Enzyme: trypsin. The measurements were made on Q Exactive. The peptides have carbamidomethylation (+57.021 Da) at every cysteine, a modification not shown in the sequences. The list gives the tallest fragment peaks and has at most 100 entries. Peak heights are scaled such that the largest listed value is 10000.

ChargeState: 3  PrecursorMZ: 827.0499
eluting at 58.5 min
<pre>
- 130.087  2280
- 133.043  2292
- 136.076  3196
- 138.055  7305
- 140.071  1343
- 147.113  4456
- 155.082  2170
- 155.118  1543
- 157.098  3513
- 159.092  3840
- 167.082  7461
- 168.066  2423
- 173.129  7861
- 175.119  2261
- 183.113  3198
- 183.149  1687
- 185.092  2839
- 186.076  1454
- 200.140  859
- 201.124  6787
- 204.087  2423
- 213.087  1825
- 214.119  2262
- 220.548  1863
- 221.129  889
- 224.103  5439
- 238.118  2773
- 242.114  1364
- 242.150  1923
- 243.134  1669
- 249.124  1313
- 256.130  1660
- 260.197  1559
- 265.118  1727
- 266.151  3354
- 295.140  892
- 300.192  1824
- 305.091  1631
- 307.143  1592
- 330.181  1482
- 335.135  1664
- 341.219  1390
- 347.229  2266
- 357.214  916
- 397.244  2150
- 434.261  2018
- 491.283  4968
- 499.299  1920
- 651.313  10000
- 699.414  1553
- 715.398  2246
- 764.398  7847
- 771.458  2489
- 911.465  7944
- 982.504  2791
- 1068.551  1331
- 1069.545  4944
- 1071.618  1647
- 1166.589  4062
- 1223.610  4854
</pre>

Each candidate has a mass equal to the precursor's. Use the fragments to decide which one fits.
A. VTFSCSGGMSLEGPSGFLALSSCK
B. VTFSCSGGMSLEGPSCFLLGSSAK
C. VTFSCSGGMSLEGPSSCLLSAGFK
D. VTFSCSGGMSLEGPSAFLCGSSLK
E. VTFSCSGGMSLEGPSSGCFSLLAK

Result: D, VTFSCSGGMSLEGPSAFLCGSSLK. b and y ions matched in the spectrum: 7 for A, 6 for B, 6 for C, 13 for D and 6 for E.

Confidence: 0.99
Fragment matches:
147.113 → y1
260.197 → y2
347.229 → y3
434.261 → y4
491.283 → y5
651.313 → y6
764.398 → y7
911.465 → y8
982.504 → y9
1069.545 → y10
1166.589 → y11
1223.610 → y12
201.124 → b2
130.087 → y1-NH3
183.113 → b2-H2O
330.181 → b3-H2O
173.129 → a2
155.082 → int(GP)
157.098 → int(PS-CO)
167.082 → int(PS-H2O)
185.092 → int(PS)
221.129 → int(TF-CO)
224.103 → int(GPS-H2O)
238.118 → int(PSA-H2O)
242.114 → int(GPS)
243.134 → int(LE)
249.124 → int(TF)
256.130 → int(PSA)
305.091 → int(CSG)
133.043 → Imm-C(cam)